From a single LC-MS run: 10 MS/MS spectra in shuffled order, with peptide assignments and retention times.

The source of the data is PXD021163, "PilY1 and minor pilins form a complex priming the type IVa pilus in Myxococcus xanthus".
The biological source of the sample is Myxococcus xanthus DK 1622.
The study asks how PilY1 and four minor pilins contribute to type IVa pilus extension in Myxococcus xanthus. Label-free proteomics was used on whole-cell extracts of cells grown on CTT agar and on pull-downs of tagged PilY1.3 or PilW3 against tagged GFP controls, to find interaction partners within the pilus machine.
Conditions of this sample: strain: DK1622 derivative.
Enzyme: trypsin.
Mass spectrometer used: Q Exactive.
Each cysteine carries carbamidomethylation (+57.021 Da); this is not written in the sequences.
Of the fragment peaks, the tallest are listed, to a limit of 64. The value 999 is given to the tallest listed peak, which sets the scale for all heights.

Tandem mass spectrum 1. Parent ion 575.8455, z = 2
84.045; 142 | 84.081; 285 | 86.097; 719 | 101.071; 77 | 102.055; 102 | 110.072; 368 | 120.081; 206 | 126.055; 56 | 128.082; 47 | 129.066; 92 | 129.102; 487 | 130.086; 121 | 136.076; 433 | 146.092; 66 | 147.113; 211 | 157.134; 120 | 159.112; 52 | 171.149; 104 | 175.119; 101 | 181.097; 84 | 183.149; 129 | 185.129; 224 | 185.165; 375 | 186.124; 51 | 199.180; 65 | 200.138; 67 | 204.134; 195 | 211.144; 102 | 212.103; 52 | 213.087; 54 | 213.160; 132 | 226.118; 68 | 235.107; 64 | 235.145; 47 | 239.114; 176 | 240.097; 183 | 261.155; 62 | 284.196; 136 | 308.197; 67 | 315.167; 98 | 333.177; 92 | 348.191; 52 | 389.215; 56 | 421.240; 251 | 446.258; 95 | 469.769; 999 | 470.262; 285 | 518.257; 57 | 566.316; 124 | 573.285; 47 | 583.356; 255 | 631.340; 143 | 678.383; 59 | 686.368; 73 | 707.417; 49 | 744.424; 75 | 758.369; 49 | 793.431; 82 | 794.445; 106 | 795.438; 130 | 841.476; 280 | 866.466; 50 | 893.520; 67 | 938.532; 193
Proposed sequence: VIPPIIEGANK
Probability correct: 99%
Next best: none close
Peak annotations: 84.045 imm. E-H2O | 84.081 imm. K-NH3 | 86.097 imm. L/I | 102.055 imm. E | 129.102 y1-H2O+ | 130.086 y1-NH3+ | 147.113 y1+ | 185.165 a2+ | 213.160 b2+ | 261.155 y2+ | 308.197 IPP internal | 315.167 y3-NH3+ | 389.215 y4+ | 421.240 y8++ | 469.769 y9++ | 518.257 y5+ | 631.340 y6+ | 744.424 y7+ | 841.476 y8+ | 938.532 y9+
Elution time: 52.0 minutes

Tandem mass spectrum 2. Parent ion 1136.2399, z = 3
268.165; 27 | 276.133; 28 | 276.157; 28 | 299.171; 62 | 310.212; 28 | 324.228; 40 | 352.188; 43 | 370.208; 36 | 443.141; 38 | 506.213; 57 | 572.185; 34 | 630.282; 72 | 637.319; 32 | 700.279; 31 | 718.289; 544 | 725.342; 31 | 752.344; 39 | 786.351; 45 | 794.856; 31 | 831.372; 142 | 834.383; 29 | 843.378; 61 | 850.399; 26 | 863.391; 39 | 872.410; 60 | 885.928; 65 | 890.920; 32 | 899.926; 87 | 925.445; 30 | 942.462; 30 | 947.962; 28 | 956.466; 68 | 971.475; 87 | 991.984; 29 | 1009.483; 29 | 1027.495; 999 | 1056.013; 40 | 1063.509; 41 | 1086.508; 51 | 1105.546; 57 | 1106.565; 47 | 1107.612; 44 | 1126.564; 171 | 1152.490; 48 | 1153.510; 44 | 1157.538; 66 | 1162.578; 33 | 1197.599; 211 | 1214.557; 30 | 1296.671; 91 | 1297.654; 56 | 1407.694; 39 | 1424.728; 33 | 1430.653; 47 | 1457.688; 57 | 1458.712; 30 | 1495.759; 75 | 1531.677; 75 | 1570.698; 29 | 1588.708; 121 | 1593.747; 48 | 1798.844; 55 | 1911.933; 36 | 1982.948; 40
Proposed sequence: VAGCTVHFVDAGTDTGPIIAQVAVPVLPDDDEK
Probability correct: 90%
Next best: none close
Peak annotations: 268.165 GPI internal | 276.157 y2+ | 299.171 AQV internal | 310.212 PVL internal | 324.228 PII internal | 370.208 AQVA internal | 443.141 PDDD internal | 506.213 y4+ | 572.185 PDDDE internal | 637.319 PVLPDD internal | 700.279 y6-H2O+ | 718.289 y6+ | 725.342 b7+ | 794.856 b16++ | 831.372 y7+ | 834.383 b17-H2O++ | 843.378 b17++ | 872.410 b8+ | 890.920 b18-H2O++ | 899.926 b18++ | 956.466 b19++ | 971.475 b9+ | 991.984 b20++ | 1009.483 y9-H2O+ | 1027.495 y9+ | 1056.013 b21++ | 1086.508 b10+ | 1105.546 b22++ | 1126.564 y10+ | 1157.538 b11+ | 1197.599 y11+ | 1214.557 b12+ | 1296.671 y12+ | 1407.694 y13-NH3+ | 1424.728 y13+ | 1430.653 b14+ | 1495.759 y14+ | 1531.677 b15+ | 1570.698 b16-H2O+ | 1588.708 b16+ | 1798.844 b18+ | 1911.933 b19+ | 1982.948 b20+
Elution time: 91.2 minutes

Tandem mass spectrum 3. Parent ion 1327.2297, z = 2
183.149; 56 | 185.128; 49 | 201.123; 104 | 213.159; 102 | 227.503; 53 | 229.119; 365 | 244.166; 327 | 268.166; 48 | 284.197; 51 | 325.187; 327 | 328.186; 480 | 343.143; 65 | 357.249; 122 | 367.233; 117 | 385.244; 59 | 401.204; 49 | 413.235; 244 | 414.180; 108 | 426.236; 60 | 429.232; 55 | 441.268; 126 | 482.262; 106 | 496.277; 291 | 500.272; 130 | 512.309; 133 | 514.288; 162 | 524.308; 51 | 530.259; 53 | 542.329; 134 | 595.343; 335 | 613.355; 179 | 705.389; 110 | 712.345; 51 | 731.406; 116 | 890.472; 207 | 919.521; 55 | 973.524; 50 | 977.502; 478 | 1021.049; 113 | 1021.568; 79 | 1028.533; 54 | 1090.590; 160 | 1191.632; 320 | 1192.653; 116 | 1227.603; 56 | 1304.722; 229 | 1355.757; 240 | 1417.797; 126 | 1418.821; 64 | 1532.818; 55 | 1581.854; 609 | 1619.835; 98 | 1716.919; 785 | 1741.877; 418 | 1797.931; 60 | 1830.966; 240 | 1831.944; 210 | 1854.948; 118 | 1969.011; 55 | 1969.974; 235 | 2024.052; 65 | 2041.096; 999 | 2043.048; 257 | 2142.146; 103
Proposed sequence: VEVLATPINPSDILTLSGQYGQLPK
Probability correct: 99%
Next best: none close
Peak annotations: 185.128 LA internal | 201.123 a2+ | 213.159 VL internal | 229.119 b2+ | 244.166 y2+ | 284.197 VLA internal | 325.187 PIN internal | 328.186 b3+ | 357.249 y3+ | 385.244 VLAT internal | 426.236 TPIN internal | 429.232 SDIL internal | 441.268 b4+ | 512.309 b5+ | 542.329 y5+ | 595.343 b6-H2O+ | 613.355 b6+ | 705.389 y6+ | 890.472 y8+ | 919.521 b9-H2O+ | 977.502 y9+ | 1021.049 y19++ | 1090.590 y10+ | 1191.632 y11+ | 1304.722 y12+ | 1417.797 y13+ | 1532.818 y14+ | 1716.919 y16+ | 1830.966 y17+ | 2024.052 y19-NH3+ | 2041.096 y19+ | 2142.146 y20+
Another precursor seems to contribute: VTPMNAANLCPEPTALIESLNELR, 2+, precursor 1327.16. Ions: 731.406 y6+ | 973.524 y8+ | 1355.757 y12+ | 1581.854 y14+ | 1741.877 y15+ | 1969.011 y17+
Elution time: 111.7 minutes

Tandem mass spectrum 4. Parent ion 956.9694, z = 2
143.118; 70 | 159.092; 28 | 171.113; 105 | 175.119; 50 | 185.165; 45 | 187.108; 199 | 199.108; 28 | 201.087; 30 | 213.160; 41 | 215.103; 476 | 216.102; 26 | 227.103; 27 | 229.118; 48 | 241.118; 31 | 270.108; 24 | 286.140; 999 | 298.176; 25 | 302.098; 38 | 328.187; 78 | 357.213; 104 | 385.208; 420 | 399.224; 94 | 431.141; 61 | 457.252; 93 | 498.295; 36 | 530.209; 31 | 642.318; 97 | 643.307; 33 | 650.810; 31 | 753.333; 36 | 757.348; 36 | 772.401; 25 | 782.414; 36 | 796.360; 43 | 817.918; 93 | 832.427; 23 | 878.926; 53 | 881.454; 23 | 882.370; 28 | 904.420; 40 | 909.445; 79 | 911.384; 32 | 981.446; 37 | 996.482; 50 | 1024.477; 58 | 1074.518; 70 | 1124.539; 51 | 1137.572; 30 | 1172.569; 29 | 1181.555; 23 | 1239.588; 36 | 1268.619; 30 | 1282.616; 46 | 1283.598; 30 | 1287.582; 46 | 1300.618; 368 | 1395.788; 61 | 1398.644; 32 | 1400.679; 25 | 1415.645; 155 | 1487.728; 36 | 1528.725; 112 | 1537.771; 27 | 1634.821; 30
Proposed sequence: DVAVIDPEGLFDHLSQGT
Probability correct: 99%
Next best: none close
Peak annotations: 143.118 VA-CO internal | 171.113 VA internal | 185.165 VI-CO internal | 187.108 a2+ | 199.108 PE-CO internal | 213.160 VI internal | 215.103 b2+ | 227.103 PE internal | 229.118 ID internal | 286.140 b3+ | 328.187 VID internal | 357.213 a4+ | 385.208 b4+ | 399.224 AVID internal | 498.295 b5+ | 642.318 y6+ | 650.810 y12++ | 757.348 y7+ | 904.420 y8+ | 1074.518 y10+ | 1282.616 y12-H2O+ | 1283.598 y12-NH3+ | 1300.618 y12+ | 1415.645 y13+ | 1528.725 y14+
Elution time: 102.8 minutes

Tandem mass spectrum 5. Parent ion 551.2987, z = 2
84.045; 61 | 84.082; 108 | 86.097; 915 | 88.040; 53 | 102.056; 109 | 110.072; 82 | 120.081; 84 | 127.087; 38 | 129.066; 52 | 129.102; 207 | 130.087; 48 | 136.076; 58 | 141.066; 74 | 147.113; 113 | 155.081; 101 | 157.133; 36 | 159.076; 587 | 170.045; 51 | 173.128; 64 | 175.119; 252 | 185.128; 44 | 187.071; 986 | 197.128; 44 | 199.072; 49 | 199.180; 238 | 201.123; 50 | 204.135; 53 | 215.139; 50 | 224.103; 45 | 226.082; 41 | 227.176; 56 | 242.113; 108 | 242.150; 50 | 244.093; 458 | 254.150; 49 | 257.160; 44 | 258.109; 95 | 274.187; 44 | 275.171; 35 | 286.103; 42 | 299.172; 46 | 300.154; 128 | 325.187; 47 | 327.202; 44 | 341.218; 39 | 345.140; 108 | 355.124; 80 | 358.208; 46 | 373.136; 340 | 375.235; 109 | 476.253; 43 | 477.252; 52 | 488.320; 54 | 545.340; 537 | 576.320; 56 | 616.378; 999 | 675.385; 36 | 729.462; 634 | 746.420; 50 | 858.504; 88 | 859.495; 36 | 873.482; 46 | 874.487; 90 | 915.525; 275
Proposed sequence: DAGEIAGLTVR
Probability correct: 99%
Next best: none close
Peak annotations: 84.045 imm. E-H2O | 86.097 imm. L/I | 88.040 a1+ | 102.056 imm. E | 129.066 AG internal | 157.133 IA-CO internal | 159.076 a2+ | 173.128 TV-CO internal | 175.119 y1+ | 185.128 IA internal | 187.071 b2+ | 197.128 LT-H2O internal | 201.123 TV internal | 215.139 LT internal | 226.082 b3-H2O+ | 242.150 IAG internal | 244.093 b3+ | 257.160 y2-NH3+ | 258.109 AGE internal | 274.187 y2+ | 300.154 GEI internal | 345.140 a4+ | 355.124 b4-H2O+ | 358.208 y3-NH3+ | 373.136 b4+ | 375.235 y3+ | 488.320 y4+ | 545.340 y5+ | 616.378 y6+ | 729.462 y7+ | 858.504 y8+ | 915.525 y9+
Elution time: 48.9 minutes

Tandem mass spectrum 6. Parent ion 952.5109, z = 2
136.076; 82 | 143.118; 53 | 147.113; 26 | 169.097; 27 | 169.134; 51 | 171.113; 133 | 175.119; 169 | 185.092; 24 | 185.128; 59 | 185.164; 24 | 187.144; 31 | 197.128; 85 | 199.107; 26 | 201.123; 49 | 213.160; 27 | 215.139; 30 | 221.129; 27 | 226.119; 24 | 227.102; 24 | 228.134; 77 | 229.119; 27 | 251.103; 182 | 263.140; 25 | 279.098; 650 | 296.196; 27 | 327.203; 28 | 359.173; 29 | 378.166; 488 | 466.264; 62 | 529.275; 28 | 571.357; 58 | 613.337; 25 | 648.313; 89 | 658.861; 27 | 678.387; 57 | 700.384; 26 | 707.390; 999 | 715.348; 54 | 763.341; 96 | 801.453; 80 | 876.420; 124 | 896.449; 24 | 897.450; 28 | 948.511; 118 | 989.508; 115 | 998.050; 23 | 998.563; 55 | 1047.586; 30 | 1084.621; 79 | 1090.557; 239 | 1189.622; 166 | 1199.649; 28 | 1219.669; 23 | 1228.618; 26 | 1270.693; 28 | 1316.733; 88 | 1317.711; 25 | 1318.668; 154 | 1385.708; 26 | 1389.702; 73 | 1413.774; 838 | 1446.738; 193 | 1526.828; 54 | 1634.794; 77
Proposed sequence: DYVIPPTAVFTESPLVR
Probability correct: 99%
Next best: none close
Peak annotations: 136.076 imm. Y | 143.118 AV-CO internal | 171.113 AV internal | 175.119 y1+ | 185.092 SP internal | 185.164 VI-CO internal | 199.107 PT internal | 213.160 VI internal | 251.103 a2+ | 263.140 YV internal | 279.098 b2+ | 378.166 b3+ | 466.264 PPTAV internal | 571.357 y5+ | 613.337 PPTAVF internal | 658.861 y12++ | 707.390 y13++ | 801.453 y7+ | 948.511 y8+ | 1047.586 y9+ | 1219.669 y11+ | 1413.774 y13+
Elution time: 97.4 minutes

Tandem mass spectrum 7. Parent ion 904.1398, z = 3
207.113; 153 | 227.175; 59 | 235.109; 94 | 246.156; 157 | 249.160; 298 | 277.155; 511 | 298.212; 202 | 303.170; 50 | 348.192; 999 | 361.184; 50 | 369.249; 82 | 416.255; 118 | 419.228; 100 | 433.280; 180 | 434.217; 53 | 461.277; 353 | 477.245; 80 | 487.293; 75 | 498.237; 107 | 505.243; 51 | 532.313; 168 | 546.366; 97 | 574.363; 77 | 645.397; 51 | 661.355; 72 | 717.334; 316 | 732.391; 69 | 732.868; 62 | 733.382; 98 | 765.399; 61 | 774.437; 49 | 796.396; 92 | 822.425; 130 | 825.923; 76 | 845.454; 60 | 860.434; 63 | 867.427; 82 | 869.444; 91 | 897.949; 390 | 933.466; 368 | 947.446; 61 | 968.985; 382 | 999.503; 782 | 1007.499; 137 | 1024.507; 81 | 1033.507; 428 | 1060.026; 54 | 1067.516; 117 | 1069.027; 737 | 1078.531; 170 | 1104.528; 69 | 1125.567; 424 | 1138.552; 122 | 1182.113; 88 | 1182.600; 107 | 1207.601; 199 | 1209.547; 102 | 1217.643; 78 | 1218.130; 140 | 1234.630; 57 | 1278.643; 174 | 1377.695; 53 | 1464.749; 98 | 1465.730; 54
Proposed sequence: LYALLAEAAGSSVSVAHAPGKPGEQMR
Probability correct: 99%
Next best: none close
Peak annotations: 227.175 LL internal | 249.160 a2+ | 277.155 b2+ | 298.212 ALL internal | 348.192 b3+ | 369.249 ALLA internal | 433.280 a4+ | 434.217 y3+ | 461.277 b4+ | 546.366 a5+ | 574.363 b5+ | 645.397 b6+ | 717.334 y6+ | 732.868 y14++ | 774.437 b7+ | 825.923 y16++ | 860.434 y17-H2O++ | 869.444 y17++ | 897.949 y18++ | 933.466 y19++ | 968.985 y20++ | 999.503 y9+ | 1024.507 y21-H2O++ | 1033.507 y21++ | 1060.026 y22-H2O++ | 1069.027 y22++ | 1125.567 y23++ | 1182.113 y24++ | 1207.601 y11+ | 1278.643 y12+ | 1377.695 y13+ | 1464.749 y14+
Another precursor seems to contribute: AYGGGVFFQEGSNYGVAGQGPAVHDAR, 3+, precursor 904.43. Ions: 235.109 b2+ | 246.156 y2+ | 361.184 y3+ | 505.243 b6+ | 765.399 y7+ | 822.425 y8+ | 1007.499 y10+ | 1234.630 y13+
Elution time: 66.9 minutes

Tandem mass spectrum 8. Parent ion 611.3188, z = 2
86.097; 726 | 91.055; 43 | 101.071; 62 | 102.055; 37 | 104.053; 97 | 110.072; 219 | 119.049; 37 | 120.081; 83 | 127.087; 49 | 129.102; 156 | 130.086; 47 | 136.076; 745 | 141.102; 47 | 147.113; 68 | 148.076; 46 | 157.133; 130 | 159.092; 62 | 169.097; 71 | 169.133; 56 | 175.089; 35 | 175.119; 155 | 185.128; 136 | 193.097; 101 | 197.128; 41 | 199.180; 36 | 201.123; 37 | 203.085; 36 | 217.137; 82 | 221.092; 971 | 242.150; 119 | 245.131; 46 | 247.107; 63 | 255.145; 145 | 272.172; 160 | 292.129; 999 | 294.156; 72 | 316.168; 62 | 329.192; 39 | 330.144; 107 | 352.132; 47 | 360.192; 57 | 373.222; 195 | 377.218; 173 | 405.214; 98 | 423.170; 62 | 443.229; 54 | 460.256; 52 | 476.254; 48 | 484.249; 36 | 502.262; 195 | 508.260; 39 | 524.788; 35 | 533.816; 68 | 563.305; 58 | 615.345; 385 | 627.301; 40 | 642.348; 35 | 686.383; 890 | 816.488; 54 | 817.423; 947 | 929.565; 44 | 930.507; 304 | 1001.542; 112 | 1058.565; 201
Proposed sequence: YGALMALETPR
Probability correct: 99%
Next best: none close
Peak annotations: 86.097 imm. L/I | 102.055 imm. E | 104.053 imm. M | 136.076 imm. Y | 157.133 AL-CO internal | 175.089 MA-CO internal | 175.119 y1+ | 185.128 AL internal | 193.097 a2+ | 203.085 MA internal | 217.137 LM-CO internal | 221.092 b2+ | 242.150 GAL internal | 245.131 LM internal | 255.145 y2-NH3+ | 272.172 y2+ | 292.129 b3+ | 316.168 ALM internal | 373.222 y3+ | 377.218 a4+ | 405.214 b4+ | 484.249 y4-H2O+ | 502.262 y4+ | 615.345 y5+ | 686.383 y6+ | 817.423 y7+ | 930.507 y8+ | 1001.542 y9+ | 1058.565 y10+
Elution time: 59.9 minutes

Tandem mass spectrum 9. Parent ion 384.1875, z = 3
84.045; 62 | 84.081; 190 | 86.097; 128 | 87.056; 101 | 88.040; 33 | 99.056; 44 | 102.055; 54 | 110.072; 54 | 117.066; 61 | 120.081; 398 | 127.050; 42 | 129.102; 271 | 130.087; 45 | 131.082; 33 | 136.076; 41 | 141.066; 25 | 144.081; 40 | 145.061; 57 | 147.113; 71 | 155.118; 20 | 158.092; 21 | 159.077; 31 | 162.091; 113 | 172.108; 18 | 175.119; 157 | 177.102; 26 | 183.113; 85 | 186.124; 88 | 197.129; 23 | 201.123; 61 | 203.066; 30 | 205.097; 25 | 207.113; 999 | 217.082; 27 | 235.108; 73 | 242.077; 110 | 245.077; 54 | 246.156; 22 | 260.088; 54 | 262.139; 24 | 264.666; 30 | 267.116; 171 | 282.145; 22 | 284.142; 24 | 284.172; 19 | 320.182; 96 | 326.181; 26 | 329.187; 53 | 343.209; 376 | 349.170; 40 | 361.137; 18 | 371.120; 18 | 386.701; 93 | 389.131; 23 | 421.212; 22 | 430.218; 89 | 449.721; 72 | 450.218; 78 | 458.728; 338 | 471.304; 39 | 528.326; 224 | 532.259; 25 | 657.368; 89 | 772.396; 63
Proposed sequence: SFGSDEGKPAR
Probability correct: 99%
Next best: none close
Peak annotations: 84.045 imm. E-H2O | 84.081 imm. K-NH3 | 88.040 imm. D | 102.055 imm. E | 117.066 GS-CO internal | 120.081 imm. F | 127.050 GS-H2O internal | 145.061 GS internal | 158.092 y1-NH3+ | 172.108 y3++ | 175.119 y1+ | 177.102 FG-CO internal | 186.124 GK internal | 203.066 SD internal | 205.097 FG internal | 207.113 a2+ | 217.082 DE-CO internal | 235.108 b2+ | 242.077 GSD-H2O internal | 245.077 DE internal | 246.156 y2+ | 260.088 GSD internal | 264.666 y5++ | 320.182 y6-H2O++ | 326.181 y3-NH3+ | 329.187 y6++ | 343.209 y3+ | 386.701 y7++ | 389.131 GSDE internal | 421.212 y8-H2O++ | 430.218 y8++ | 449.721 y9-H2O++ | 450.218 y9-NH3++ | 458.728 y9++ | 471.304 y4+ | 528.326 y5+ | 532.259 y10++ | 657.368 y6+ | 772.396 y7+
Elution time: 8.8 minutes

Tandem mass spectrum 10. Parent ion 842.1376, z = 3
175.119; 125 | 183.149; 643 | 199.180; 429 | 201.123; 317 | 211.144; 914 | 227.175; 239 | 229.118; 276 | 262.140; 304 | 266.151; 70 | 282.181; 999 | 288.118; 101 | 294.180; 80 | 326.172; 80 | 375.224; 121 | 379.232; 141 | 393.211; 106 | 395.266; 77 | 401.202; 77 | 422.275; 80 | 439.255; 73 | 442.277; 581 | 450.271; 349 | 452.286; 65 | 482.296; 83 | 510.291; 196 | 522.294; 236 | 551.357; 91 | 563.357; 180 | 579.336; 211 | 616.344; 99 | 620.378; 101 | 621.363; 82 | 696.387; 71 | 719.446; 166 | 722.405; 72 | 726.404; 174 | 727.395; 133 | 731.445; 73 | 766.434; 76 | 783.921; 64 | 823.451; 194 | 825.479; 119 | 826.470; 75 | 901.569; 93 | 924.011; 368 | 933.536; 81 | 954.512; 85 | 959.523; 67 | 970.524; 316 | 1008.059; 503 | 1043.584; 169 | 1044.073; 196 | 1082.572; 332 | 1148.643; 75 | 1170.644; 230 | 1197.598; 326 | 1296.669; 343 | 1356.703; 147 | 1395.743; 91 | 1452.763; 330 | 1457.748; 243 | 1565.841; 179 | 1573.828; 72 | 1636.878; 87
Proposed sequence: VEPLAPAPLALGVVDGAEVFHPGLR
Probability correct: 99%
Next best: none close
Peak annotations: 175.119 y1+ | 201.123 a2+ | 229.118 b2+ | 266.151 PAP internal | 282.181 PLA internal | 326.172 b3+ | 379.232 PLAP internal | 395.266 PLAL internal | 439.255 b4+ | 442.277 y4+ | 450.271 PLAPA internal | 452.286 PLALG internal | 482.296 a5+ | 510.291 b5+ | 551.357 PLALGV internal | 563.357 PAPLAL internal | 579.336 y5+ | 726.404 y6+ | 825.479 y7+ | 924.011 y18++ | 954.512 y8+ | 959.523 y19++ | 1008.059 y20++ | 1043.584 y21++ | 1082.572 y10+ | 1148.643 y23++ | 1197.598 y11+ | 1296.669 y12+ | 1395.743 y13+ | 1452.763 y14+ | 1565.841 y15+ | 1636.878 y16+
Elution time: 105.7 minutes